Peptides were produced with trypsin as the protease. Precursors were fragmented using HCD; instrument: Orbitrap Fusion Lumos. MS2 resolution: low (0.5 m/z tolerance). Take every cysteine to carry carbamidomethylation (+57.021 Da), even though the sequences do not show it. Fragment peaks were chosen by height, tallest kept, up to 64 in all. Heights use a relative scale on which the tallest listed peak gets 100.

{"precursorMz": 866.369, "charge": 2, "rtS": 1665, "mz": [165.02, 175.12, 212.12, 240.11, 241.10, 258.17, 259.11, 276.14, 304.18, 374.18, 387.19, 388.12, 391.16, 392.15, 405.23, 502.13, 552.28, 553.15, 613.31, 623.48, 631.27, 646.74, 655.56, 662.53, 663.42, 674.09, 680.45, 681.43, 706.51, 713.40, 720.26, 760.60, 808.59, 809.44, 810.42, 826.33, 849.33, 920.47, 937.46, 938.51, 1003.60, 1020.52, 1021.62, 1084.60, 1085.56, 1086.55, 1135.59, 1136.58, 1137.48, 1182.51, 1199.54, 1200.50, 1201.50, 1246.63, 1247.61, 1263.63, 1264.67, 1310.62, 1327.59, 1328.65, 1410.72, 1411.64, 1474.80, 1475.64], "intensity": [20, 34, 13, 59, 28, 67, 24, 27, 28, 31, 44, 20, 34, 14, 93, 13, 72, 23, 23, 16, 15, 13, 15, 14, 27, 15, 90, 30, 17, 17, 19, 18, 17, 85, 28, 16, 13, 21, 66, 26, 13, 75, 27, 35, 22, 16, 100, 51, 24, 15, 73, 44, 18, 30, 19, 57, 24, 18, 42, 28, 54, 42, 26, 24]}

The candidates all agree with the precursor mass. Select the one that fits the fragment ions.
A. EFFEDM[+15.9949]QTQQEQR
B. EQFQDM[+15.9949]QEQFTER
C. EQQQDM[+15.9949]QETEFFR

EQFQDM[+15.9949]QEQFTER, listed as B. Compare the matched b and y ions: 2 for A, 12 for B and 7 for C.

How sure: 99%
Peak annotations:
175.12	y1+
240.11	b2-H2O+
258.17	b2+
304.18	y2+
387.19	b3-H2O+
405.23	y3+ or b3+
552.28	y4+
553.15	y4+ M+1
631.27	b5-NH3+
663.42	y5-NH3+
680.45	y5+
681.43	y5+ M+1
809.44	y6+
810.42	y6+ M+1
920.47	y7-NH3+
937.46	y7+
938.51	y7+ M+1
1084.60	y8+
1085.56	y8+ M+1
1182.51	y9-NH3+
1199.54	y9+
1200.50	y9+ M+1
1310.62	y10-NH3+ or b10-NH3+
1327.59	y10+
1328.65	y10+ M+1
1474.80	y11+
1475.64	y11+ M+1